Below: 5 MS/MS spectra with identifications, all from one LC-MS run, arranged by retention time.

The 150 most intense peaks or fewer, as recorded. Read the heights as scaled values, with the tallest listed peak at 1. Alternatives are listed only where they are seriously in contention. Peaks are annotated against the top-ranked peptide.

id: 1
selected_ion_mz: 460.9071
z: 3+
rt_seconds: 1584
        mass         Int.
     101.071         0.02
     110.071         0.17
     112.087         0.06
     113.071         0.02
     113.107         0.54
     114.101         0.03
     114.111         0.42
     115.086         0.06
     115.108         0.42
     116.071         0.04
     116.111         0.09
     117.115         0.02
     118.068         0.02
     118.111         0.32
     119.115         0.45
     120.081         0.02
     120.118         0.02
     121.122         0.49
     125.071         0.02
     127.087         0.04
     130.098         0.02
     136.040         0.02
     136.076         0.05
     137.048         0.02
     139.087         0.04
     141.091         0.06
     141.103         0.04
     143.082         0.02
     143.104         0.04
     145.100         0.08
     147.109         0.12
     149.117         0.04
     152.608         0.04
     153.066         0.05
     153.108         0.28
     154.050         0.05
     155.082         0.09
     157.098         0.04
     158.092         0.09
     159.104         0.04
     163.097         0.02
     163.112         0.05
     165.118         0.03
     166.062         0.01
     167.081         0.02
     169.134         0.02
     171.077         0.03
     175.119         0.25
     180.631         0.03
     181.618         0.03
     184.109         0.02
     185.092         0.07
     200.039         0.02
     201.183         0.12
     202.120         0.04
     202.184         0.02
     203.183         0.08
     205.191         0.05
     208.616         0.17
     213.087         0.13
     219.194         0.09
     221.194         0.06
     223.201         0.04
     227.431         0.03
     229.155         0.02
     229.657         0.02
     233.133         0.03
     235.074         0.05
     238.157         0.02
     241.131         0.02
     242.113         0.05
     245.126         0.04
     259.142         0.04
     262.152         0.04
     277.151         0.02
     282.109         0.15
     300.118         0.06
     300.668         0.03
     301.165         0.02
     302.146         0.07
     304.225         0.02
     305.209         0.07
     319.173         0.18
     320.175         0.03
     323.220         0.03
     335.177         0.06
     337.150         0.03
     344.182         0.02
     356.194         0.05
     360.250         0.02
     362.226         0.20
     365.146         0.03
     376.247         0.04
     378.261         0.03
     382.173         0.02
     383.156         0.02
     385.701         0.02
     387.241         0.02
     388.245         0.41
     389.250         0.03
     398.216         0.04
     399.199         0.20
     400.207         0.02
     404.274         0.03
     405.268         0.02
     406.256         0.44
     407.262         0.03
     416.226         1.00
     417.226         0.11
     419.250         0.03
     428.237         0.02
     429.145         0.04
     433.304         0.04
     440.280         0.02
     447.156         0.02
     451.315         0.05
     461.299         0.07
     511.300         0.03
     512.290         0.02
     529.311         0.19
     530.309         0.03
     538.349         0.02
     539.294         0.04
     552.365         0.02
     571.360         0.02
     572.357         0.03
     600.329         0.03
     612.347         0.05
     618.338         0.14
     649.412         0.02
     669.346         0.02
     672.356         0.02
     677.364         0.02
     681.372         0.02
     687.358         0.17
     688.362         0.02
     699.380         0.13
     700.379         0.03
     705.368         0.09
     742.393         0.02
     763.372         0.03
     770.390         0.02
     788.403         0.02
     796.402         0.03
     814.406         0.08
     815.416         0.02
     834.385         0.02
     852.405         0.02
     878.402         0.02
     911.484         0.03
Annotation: {"175.119": "y1 +R", "262.152": "y2 +S", "319.173": "y3 +G", "416.226": "y4 +P", "208.616": "y4++", "529.311": "y5 +L", "763.372": "y7 +SM(+15.99)", "878.402": "y8 +D", "406.256": "b1 +(+304.21)-T", "618.338": "b3 +PD", "705.368": "b4 +S", "852.405": "b5 +M(+15.99)", "158.092": "y1-NH3", "245.126": "y2-NH3", "301.165": "y3-H2O", "302.146": "y3-NH3", "398.216": "y4-H2O", "399.199": "y4-NH3", "511.300": "y5-H2O", "512.290": "y5-NH3", "612.347": "y6-CH4SO", "699.380": "y7-CH4SO", "814.406": "y8-CH4SO", "600.329": "b3-H2O", "687.358": "b4-H2O", "834.385": "b5-H2O", "378.261": "a1", "127.087": "internal PG-CO", "155.082": "internal PG", "185.092": "internal PD-CO", "213.087": "internal PD", "235.074": "internal SM(+15.99)", "242.113": "internal PGS", "282.109": "internal PDS-H2O", "300.118": "internal PDS", "447.156": "internal PDSM(+15.99)", "112.087": "Imm-R-NH3", "113.107": "tag reporter", "114.111": "tag reporter", "115.108": "tag reporter", "116.111": "tag reporter", "117.115": "tag reporter", "118.111": "tag reporter", "119.115": "tag reporter", "120.118": "tag reporter", "121.122": "tag reporter", "320.175": "y3 isotope", "407.262": "b1 isotope", "417.226": "y4 isotope", "530.309": "y5 isotope", "688.362": "b4-H2O isotope", "700.379": "y7-CH4SO isotope", "815.416": "y8-CH4SO isotope"}
Candidate peptides:
1. (+304.21)-TPDSM(+15.99)LPGSR: 99%
Modifications: an iTRAQ 8-plex tag on the N-terminus and oxidation on M5 | Bond coverage: 9 of 9

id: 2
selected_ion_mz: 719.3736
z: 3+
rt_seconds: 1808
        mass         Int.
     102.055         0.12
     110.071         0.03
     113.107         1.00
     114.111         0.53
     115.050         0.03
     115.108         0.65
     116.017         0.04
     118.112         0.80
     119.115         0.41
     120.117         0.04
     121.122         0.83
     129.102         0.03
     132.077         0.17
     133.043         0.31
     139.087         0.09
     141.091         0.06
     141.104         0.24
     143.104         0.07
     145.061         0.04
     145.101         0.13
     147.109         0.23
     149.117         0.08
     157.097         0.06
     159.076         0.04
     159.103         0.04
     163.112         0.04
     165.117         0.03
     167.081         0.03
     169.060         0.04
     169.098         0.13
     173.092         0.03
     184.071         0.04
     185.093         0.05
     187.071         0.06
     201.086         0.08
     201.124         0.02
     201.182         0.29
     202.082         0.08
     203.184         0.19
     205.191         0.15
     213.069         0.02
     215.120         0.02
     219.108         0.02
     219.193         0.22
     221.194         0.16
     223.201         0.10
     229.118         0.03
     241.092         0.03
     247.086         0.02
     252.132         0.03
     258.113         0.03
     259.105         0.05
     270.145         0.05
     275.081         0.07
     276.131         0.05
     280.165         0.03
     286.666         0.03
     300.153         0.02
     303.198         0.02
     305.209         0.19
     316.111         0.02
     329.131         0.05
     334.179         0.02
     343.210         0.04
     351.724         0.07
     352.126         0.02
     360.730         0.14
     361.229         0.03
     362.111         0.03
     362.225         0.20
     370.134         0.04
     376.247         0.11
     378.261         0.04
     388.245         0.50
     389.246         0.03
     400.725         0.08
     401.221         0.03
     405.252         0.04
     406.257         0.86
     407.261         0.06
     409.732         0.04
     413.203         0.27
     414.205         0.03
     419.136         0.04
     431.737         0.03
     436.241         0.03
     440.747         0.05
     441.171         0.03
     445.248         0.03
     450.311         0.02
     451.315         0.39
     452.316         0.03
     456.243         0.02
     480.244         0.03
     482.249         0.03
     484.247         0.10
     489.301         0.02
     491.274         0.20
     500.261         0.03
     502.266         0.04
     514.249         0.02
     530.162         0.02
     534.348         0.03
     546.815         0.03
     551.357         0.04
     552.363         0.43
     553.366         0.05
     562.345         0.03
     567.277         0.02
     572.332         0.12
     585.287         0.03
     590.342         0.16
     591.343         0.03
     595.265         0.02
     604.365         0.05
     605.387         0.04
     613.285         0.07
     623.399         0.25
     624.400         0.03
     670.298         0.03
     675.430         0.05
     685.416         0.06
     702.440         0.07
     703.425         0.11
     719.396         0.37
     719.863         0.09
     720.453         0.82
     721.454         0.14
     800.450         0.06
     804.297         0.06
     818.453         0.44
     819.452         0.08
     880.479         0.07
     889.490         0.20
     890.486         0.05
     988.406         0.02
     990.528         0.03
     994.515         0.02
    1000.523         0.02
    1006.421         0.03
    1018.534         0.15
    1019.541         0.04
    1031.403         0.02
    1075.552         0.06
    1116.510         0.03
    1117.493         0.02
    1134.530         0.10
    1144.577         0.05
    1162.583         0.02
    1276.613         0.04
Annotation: {"451.315": "y1 +K(+304.21)", "552.363": "y2 +T", "623.399": "y3 +A", "360.730": "y4++ +P", "880.479": "y5 +C(+57.02)", "440.747": "y5++", "994.515": "y6 +N", "406.257": "b1 +(+304.21)-T", "590.342": "b3 +PS", "703.425": "b4 +L", "818.453": "b5 +D", "889.490": "b6 +A", "1018.534": "b7 +E", "1075.552": "b8 +G", "1162.583": "b9 +S", "1276.613": "b10 +N", "534.348": "y2-H2O", "605.387": "y3-H2O", "303.198": "y3-H2O++", "702.440": "y4-H2O", "351.724": "y4-H2O++", "431.737": "y5-H2O++", "572.332": "b3-H2O", "685.416": "b4-H2O", "800.450": "b5-H2O", "1000.523": "b7-H2O", "1144.577": "b9-H2O", "378.261": "a1", "562.345": "a3", "675.430": "a4", "241.092": "internal GSN-H2O", "252.132": "internal PAT-H2O", "259.105": "internal GSN", "270.145": "internal PAT", "300.153": "internal LDA", "316.111": "internal DAE", "362.111": "internal SNC(+57.02)", "413.203": "internal PSLD", "102.055": "Imm-E", "133.043": "Imm-C(cam)", "305.209": "intact tag", "113.107": "tag reporter", "114.111": "tag reporter", "115.108": "tag reporter", "118.112": "tag reporter", "119.115": "tag reporter", "120.117": "tag reporter", "121.122": "tag reporter", "361.229": "y4++ isotope", "407.261": "b1 isotope", "414.205": "internal PSLD isotope", "452.316": "y1 isotope", "553.366": "y2 isotope", "591.343": "b3 isotope", "624.400": "y3 isotope", "819.452": "b5 isotope", "890.486": "b6 isotope", "1019.541": "b7 isotope"}
Candidate peptides:
1. (+304.21)-TPSLDAEGSNC(+57.02)PATK(+304.21): 99%
Modifications: an iTRAQ 8-plex tag on the N-terminus, carbamidomethylation on C11 and an iTRAQ 8-plex tag on K15 | Bond coverage: 13 of 14 | Organism: Capra hircus

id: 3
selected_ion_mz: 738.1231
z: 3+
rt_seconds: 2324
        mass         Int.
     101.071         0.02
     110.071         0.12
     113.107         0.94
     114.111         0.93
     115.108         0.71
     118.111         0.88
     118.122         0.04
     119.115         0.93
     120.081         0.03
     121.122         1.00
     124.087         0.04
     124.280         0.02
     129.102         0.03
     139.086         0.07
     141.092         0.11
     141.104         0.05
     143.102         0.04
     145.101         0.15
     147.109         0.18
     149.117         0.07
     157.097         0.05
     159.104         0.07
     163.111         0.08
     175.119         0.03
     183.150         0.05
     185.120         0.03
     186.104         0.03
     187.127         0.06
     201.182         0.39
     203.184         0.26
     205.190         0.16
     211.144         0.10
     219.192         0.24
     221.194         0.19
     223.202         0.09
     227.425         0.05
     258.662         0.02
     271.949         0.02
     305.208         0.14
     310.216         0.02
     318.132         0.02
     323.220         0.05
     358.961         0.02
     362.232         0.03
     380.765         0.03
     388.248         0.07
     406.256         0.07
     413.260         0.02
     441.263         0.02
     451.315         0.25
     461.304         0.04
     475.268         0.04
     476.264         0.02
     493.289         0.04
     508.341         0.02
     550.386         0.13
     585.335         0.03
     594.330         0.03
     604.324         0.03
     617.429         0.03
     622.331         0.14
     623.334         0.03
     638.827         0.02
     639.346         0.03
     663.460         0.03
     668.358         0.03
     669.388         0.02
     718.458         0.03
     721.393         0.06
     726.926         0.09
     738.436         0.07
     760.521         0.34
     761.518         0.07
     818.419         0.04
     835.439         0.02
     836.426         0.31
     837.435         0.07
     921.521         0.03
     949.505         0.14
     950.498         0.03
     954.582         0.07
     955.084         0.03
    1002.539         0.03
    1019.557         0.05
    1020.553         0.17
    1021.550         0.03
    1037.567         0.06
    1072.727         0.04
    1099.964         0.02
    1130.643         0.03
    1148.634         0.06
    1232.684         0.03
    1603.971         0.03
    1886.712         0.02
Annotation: {"451.315": "y1 +K(+304.21)", "550.386": "y2 +V", "663.460": "y3 +L", "760.521": "y4 +P", "380.765": "y4++", "406.256": "b1 +(+304.21)-T", "493.289": "b2 +S", "622.331": "b3 +E", "721.393": "b4 +V", "836.426": "b5 +D", "949.505": "b6 +L", "1020.553": "b7 +A", "726.926": "b8++ +K(+304.21)", "604.324": "b3-H2O", "818.419": "b5-H2O", "1002.539": "b7-H2O", "594.330": "a3", "617.429": "internal LAK(+304.21)", "113.107": "tag reporter", "114.111": "tag reporter", "115.108": "tag reporter", "118.111": "tag reporter", "118.122": "tag reporter", "119.115": "tag reporter", "121.122": "tag reporter", "623.334": "b3 isotope", "761.518": "y4 isotope", "837.435": "b5 isotope", "1021.550": "b7 isotope"}
Candidate peptides:
1. (+304.21)-TSEVDLAK(+304.21)PLVK(+304.21): 99%
Modifications: an iTRAQ 8-plex tag on the N-terminus, an iTRAQ 8-plex tag on K8 and an iTRAQ 8-plex tag on K12 | Bond coverage: 11 of 11

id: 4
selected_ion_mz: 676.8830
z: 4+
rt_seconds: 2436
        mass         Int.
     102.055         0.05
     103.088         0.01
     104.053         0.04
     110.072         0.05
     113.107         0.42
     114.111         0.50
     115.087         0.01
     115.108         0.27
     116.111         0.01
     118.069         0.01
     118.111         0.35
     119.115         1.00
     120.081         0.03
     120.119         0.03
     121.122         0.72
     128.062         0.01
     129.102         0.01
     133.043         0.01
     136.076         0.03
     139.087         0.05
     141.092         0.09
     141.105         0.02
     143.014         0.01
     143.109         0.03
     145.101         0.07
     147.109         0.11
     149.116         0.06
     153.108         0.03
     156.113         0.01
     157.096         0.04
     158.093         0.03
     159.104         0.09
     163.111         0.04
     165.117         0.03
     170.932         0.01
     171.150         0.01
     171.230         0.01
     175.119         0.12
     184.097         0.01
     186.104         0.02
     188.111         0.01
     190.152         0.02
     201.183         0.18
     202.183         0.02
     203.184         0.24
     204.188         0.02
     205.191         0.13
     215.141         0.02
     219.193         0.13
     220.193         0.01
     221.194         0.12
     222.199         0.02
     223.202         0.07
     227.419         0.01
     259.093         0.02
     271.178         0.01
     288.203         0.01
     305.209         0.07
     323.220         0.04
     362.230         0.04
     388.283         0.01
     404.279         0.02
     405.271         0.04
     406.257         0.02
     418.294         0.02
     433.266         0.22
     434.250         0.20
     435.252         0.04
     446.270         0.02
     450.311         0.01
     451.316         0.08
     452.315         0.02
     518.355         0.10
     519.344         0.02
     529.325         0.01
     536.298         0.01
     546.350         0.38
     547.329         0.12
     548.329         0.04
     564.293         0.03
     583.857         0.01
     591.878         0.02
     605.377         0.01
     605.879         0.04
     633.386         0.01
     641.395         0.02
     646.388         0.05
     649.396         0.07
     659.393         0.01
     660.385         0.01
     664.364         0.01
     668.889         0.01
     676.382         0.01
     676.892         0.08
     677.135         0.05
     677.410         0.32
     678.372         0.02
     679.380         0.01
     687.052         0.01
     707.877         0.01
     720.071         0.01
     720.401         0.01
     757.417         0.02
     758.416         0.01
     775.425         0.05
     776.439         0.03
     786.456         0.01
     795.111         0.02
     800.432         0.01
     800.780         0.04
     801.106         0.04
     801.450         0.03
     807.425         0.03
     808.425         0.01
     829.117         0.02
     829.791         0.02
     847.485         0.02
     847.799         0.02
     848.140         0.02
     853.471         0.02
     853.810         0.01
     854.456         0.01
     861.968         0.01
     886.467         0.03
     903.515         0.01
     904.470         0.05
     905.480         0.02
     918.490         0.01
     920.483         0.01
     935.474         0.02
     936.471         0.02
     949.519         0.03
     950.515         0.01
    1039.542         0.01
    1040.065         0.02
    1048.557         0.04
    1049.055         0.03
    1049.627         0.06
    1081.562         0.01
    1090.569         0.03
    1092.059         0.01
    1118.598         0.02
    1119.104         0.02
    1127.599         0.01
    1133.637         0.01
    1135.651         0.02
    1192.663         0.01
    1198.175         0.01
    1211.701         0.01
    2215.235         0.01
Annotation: {"175.119": "y1 +R", "288.203": "y2 +L", "446.270": "y4 +GT", "646.388": "y6 +VT", "775.425": "y7 +E", "904.470": "y8 +E", "668.889": "y9++ +K(+304.21)", "633.386": "y11+++ +EK(+304.21)", "434.250": "b1 +(+304.21)-E", "547.329": "b2 +I", "807.425": "b4 +ME", "936.471": "b5 +E", "687.052": "b9+++", "720.071": "b10+++ +V", "158.093": "y1-NH3", "271.178": "y2-NH3", "757.417": "y7-H2O", "886.467": "y8-H2O", "660.385": "y9-NH3++", "529.325": "b2-H2O", "406.257": "a1", "519.344": "a2", "102.055": "Imm-E", "104.053": "Imm-M", "113.107": "tag reporter", "114.111": "tag reporter", "115.108": "tag reporter", "116.111": "tag reporter", "118.111": "tag reporter", "119.115": "tag reporter", "120.119": "tag reporter", "121.122": "tag reporter", "435.252": "b1 isotope", "548.329": "b2 isotope", "720.401": "b10+++ isotope", "758.416": "y7-H2O isotope", "808.425": "b4 isotope", "905.480": "y8 isotope"}
Candidate peptides:
1. (+304.21)-EIMEEK(+304.21)K(+304.21)EEVTGTLR: 99%
Modifications: an iTRAQ 8-plex tag on the N-terminus, an iTRAQ 8-plex tag on K6 and an iTRAQ 8-plex tag on K7 | Bond coverage: 12 of 14

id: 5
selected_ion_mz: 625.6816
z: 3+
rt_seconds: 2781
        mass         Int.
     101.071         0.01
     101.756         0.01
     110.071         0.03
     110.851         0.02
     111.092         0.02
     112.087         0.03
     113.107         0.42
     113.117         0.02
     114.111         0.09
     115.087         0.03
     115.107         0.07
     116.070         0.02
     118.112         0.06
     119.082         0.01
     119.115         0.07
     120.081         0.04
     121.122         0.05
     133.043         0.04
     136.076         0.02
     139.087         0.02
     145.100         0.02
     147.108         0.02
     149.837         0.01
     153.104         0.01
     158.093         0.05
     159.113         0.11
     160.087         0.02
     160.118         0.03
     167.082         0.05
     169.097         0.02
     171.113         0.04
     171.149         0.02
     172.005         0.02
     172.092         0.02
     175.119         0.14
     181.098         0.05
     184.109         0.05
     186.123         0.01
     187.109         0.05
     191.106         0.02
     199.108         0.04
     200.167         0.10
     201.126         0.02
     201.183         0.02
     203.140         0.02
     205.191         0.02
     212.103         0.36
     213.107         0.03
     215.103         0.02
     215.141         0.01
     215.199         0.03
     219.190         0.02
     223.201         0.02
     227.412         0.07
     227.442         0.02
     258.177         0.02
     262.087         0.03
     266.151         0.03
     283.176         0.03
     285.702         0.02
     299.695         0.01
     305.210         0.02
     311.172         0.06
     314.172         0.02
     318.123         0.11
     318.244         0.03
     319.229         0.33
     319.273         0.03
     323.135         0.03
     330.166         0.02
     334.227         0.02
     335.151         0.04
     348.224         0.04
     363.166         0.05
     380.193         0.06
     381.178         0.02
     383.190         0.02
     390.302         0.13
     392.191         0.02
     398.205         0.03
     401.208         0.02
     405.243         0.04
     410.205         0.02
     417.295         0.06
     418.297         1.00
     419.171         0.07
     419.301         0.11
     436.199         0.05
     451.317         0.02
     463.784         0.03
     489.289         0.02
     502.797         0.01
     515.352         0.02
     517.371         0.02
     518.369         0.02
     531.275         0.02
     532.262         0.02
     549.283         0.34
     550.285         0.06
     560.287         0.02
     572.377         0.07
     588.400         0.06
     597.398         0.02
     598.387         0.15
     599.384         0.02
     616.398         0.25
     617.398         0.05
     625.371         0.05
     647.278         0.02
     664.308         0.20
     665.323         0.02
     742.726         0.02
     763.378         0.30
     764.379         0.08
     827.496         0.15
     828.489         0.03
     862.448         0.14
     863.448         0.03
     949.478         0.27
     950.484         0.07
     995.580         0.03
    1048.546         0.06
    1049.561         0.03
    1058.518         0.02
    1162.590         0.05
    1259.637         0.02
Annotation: {"175.119": "y1 +R", "335.151": "y2 +C(+57.02)", "436.199": "y3 +T", "549.283": "y4 +L", "664.308": "y5 +D", "763.378": "y6 +V", "862.448": "y7 +V", "949.478": "y8 +S", "1048.546": "y9 +V", "1162.590": "y10 +N", "1259.637": "y11 +P", "418.297": "b1 +(+304.21)-I", "515.352": "b2 +P", "616.398": "b3 +T", "827.496": "b5 +PN", "158.093": "y1-NH3", "318.123": "y2-NH3", "419.171": "y3-NH3", "531.275": "y4-H2O", "532.262": "y4-NH3", "647.278": "y5-NH3", "598.387": "b3-H2O", "995.580": "b7-H2O", "390.302": "a1", "588.400": "a3", "159.113": "internal VS-CO", "169.097": "internal VS-H2O", "171.113": "internal PT-CO", "181.098": "internal PT-H2O", "184.109": "internal PN-CO", "187.109": "internal VS", "199.108": "internal PT", "212.103": "internal PN", "215.103": "internal VD", "215.141": "internal LT", "262.087": "internal TC(+57.02)", "311.172": "internal PNV", "314.172": "internal VVD", "330.166": "internal DLT", "398.205": "internal PNVS", "410.205": "internal PTPN", "112.087": "Imm-R-NH3", "133.043": "Imm-C(cam)", "113.107": "tag reporter", "113.117": "tag reporter", "114.111": "tag reporter", "115.107": "tag reporter", "118.112": "tag reporter", "119.115": "tag reporter", "121.122": "tag reporter", "160.118": "internal VS-CO isotope", "213.107": "internal PN isotope", "419.301": "b1 isotope", "550.285": "y4 isotope", "617.398": "b3 isotope", "764.379": "y6 isotope", "863.448": "y7 isotope", "950.484": "y8 isotope"}
Candidate peptides:
1. (+304.21)-IPTPNVSVVDLTC(+57.02)R: 99%
Modifications: an iTRAQ 8-plex tag on the N-terminus and carbamidomethylation on C13 | Bond coverage: 13 of 13 | Organism: Capra hircus

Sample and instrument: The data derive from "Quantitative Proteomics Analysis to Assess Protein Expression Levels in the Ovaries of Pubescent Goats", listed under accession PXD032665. The sample derives from Capra hircus. Sample details: strain: Anhui white goat; material: ovary; itraq mix: prepubertal and pubertal ovaries. Enzymatic digestion was performed using trypsin. Spectra were acquired on Q Exactive HF.